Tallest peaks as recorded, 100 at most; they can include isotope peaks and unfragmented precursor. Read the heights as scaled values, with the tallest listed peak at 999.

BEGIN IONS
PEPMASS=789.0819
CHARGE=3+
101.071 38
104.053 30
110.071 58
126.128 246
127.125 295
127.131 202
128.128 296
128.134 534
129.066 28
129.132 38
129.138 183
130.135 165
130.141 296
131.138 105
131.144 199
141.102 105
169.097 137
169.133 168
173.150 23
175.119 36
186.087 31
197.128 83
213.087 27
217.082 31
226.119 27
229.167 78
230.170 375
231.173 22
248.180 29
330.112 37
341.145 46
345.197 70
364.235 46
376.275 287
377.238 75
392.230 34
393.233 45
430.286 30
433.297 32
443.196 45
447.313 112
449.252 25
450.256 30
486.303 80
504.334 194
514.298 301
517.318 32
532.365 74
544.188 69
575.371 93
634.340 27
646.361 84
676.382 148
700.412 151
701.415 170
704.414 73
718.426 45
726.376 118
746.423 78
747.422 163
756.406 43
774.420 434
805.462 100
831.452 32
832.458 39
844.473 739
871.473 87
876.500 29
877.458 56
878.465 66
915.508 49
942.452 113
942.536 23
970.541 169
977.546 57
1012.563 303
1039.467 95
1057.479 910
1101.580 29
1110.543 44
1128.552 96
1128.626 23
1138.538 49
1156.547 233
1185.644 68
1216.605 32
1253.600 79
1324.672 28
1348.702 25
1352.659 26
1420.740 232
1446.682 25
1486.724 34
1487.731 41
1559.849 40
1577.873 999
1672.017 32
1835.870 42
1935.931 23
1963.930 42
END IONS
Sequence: [TMT6plex]-SLSEQPVMDTATATEQAK[TMT6plex]
Probability correct: 0.99
Theoretical neutral mass: 2364.2248 Da
Explained intensity: 39%
Cleavages seen: 15 of 17
Organism: Homo sapiens
Neutral mass: 2364.224 Da
Order taken from the database: S1-L2, T10-A11
Fragment ions:
imm. Q: 101.071
imm. M: 104.053
reporter ion: 126.128
reporter ion: 127.125
reporter ion: 127.131
reporter ion: 128.128
reporter ion: 128.134
reporter ion: 129.132
reporter ion: 129.138
reporter ion: 130.135
reporter ion: 130.141
reporter ion: 131.138
reporter ion: 131.144
whole tag: 230.170
whole tag+i: 231.173
y1: 376.275
b2: 430.286
y2: 447.313
b3: 517.318
y3: 575.371
b4: 646.361
y4: 704.414
a5: 746.423
b5-18: 756.406
b5: 774.420
y5: 805.462
b6: 871.473
y6: 876.500
b7: 970.541
y7: 977.546
b8: 1101.580
b9: 1216.605

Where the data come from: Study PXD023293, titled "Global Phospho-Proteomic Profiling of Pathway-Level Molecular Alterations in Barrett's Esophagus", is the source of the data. Organism of origin: Homo sapiens. Digestion was done with trypsin. What were the spectra measured on? Q Exactive HF-X. Fragments with a clear isotope pattern were recalculated as singly charged ions.